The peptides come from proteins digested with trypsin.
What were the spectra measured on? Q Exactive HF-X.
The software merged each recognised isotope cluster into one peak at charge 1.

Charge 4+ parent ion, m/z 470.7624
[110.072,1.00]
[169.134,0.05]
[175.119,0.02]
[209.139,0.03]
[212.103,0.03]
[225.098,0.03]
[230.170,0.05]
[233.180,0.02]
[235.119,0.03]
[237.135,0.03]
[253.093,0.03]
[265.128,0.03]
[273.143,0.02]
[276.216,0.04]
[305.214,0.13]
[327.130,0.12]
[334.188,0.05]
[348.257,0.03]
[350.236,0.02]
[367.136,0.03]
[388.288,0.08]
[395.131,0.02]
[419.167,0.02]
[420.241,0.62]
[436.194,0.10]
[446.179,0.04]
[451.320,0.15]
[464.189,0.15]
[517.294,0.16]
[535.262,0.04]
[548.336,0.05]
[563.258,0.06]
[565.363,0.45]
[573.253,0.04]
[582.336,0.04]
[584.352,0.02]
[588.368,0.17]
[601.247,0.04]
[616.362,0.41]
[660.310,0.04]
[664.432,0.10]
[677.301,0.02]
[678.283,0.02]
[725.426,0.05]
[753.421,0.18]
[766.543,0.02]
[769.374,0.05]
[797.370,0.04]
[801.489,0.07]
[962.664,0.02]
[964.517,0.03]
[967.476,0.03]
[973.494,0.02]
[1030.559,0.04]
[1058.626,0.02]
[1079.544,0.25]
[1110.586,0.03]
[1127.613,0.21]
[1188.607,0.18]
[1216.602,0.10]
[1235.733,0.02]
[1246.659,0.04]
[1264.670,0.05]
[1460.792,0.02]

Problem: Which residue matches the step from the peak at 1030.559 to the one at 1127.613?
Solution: That is a gap of 97.054, so it matches proline (P) (residue mass 97.053).

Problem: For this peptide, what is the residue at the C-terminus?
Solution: Lysine [K].

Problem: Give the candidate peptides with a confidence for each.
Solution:
  [+304.2071]-DPVHPNDHVNK[+304.2071] - 99%

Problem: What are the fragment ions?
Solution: 110.072: Imm-H; 420.241: b1; 565.363: y2; 616.362: b3; 1079.544: b7; 1127.613: y7; 1188.607: a8; 753.421: b4; 588.368: a3; 517.294: b2; 464.189: int. HPND; 451.320: y1; 305.214: intact tag; 327.130: int. PND; 664.432: y3; 1216.602: b8; 801.489: y4; 563.258: int. PNDHV; 725.426: a4; 334.188: int. PVH; 1264.670: y8; 548.336: y2-NH3; 1246.659: y8-H2O; 1030.559: y6; 660.310: int. PVHPND; 1110.586: y7-NH3; 237.135: int. VH; 235.119: int. HP; 225.098: int. DH-CO; 253.093: int. DH; 367.136: int. NDH; 964.517: b6; 209.139: int. VH-CO; 212.103: int. PN; 1460.792: y10; 677.301: int. PNDHVN

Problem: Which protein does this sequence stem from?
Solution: Fumarate hydratase, mitochondrial (LOC103055568, A0A9F2RAL6), residues 169 to 179.